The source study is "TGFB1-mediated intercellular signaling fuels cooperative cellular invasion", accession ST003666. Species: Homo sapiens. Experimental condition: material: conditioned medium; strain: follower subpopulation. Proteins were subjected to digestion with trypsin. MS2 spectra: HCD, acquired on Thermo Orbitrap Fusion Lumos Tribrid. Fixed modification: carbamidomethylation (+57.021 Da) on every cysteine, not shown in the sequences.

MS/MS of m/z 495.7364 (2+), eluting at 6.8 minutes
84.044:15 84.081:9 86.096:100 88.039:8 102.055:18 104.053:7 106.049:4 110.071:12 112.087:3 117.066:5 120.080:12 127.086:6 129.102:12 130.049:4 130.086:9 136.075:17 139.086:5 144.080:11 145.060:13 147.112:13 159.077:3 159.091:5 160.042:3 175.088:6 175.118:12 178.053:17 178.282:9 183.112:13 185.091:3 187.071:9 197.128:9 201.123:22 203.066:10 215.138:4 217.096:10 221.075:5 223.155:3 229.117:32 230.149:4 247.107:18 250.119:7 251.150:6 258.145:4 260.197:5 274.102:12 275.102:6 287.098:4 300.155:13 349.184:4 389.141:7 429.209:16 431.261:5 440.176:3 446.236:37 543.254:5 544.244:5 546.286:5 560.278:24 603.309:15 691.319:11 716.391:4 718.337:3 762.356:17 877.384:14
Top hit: IDAMNPSSR 99%
Calculated mass: 989.4600 Da
Precursor error: -1.8 ppm
Matched intensity: 48%
Backbone bonds with an ion: 7 of 8
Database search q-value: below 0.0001
Source protein: Eukaryotic translation initiation factor 3 subunit J (EIF3J, O75822)
Position in protein: 145-153
Protein's organism: Homo sapiens
Precursor neutral mass: 989.458 Da
Termini: one end was not made by the enzyme
Residues the ladder does not order: none
Interpreted peaks: 86.10 [imm L/I], 88.04 [imm D], 104.05 [imm M], 112.09 [imm R-NH3], 159.08 [DA-CO internal], 175.12 [y1], 185.09 [PS internal], 187.07 [DA internal], 201.12 [a2], 229.12 [b2], 300.16 [b3], 349.18 [y3], 429.21 [y4-NH3], 446.24 [y4], 543.25 [y5-NH3], 560.28 [y5], 691.32 [y6], 762.36 [y7], 877.38 [y8]